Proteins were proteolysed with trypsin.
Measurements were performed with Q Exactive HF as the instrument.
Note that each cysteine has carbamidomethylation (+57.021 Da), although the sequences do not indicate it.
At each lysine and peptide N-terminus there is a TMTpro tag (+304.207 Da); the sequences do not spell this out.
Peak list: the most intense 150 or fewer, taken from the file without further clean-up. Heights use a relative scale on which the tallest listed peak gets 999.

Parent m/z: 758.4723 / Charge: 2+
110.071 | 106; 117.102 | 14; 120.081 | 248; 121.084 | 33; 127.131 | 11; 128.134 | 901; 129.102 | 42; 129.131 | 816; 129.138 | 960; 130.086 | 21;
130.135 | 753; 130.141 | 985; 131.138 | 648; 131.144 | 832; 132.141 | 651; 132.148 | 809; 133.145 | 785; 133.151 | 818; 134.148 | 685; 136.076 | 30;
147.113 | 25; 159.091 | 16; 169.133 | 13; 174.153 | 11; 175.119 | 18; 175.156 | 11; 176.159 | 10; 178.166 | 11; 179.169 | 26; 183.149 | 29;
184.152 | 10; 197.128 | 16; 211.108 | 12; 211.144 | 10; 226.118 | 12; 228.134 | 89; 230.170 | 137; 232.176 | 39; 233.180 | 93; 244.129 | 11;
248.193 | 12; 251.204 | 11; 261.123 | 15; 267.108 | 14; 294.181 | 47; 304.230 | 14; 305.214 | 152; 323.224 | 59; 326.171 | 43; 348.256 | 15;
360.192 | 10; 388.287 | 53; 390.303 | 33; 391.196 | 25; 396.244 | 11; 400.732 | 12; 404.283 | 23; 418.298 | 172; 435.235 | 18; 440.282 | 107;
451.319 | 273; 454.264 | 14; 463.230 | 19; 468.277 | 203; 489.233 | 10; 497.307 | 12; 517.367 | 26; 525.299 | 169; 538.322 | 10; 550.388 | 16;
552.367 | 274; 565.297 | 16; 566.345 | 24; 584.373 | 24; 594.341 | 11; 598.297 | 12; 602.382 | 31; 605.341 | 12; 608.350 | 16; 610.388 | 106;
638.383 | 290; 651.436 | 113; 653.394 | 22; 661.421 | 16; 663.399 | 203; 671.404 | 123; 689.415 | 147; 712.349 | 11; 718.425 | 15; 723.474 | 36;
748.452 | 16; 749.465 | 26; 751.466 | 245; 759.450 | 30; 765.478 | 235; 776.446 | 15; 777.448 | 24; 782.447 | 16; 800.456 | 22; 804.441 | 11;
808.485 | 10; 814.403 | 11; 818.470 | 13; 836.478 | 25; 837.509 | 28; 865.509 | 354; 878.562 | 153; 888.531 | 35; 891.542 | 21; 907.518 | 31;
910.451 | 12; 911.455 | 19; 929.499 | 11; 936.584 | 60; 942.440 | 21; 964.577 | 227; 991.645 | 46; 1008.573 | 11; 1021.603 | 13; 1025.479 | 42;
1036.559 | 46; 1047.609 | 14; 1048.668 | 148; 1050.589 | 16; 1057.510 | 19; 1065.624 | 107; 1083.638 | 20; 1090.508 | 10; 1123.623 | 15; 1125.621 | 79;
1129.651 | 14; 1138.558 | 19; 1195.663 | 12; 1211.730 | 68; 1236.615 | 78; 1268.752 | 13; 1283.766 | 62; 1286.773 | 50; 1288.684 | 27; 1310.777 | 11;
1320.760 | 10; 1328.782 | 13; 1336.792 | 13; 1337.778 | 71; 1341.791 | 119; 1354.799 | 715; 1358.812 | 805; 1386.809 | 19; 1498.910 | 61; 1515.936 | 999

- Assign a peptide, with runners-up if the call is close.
  #1 YGLLNVTK (prob. 99%)

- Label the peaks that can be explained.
  1515.936 parent+
130.141 reporter ion
129.138 reporter ion
128.134 reporter ion
131.144 reporter ion
133.151 reporter ion
129.131 reporter ion
132.148 reporter ion
133.145 reporter ion
130.135 reporter ion
134.148 reporter ion
132.141 reporter ion
131.138 reporter ion
865.509 b5+
638.383 b3+
552.367 y2+
451.319 y1+
751.466 b4+
765.478 y4+
964.577 b6+
468.277 b1+
525.299 b2+
878.562 y5+
305.214 tag ion
1048.668 y7+
651.436 y3+
440.282 a1+
1065.624 b7+
610.388 a3+
936.584 a6+
991.645 y6+
723.474 a4+
136.076 imm. Y
837.509 a5+
749.465 parent-H2O++
748.452 y4-NH3+
1047.609 b7-H2O+
497.307 a2+
127.131 reporter ion

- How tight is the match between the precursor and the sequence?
  Error -1.1 ppm vs. calculated m/z 758.4732.

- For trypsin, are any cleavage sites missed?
  None were missed.